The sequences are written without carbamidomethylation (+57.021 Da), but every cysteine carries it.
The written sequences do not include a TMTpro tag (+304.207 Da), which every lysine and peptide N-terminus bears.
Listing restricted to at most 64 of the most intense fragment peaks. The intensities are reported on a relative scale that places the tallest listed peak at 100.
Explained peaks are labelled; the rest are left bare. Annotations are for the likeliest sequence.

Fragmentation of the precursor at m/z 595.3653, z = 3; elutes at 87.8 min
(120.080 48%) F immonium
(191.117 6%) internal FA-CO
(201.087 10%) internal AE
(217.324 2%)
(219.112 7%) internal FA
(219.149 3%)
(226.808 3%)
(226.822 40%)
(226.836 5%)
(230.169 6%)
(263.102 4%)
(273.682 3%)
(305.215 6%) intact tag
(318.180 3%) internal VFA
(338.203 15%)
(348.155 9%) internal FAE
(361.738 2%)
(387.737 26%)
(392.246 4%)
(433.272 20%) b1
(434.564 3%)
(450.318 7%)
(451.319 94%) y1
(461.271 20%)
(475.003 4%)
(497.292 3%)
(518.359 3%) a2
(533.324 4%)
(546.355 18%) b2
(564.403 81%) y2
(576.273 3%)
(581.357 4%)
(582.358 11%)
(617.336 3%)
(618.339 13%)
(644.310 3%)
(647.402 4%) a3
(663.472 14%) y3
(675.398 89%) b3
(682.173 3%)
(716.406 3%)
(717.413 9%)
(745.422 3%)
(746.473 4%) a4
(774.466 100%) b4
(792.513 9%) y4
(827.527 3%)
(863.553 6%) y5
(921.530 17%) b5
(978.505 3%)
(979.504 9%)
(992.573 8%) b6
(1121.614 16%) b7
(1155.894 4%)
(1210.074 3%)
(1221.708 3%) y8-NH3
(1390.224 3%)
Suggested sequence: QLEVFAEVLK
ID confidence: very high
PTMs: only the fixed ones
Mass error: +0.0 ppm
Intensity explained: 71%
Neutral mass: 1783.074 Da

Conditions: Proteins were proteolysed with trypsin. Acquisition was done on Orbitrap Fusion Lumos.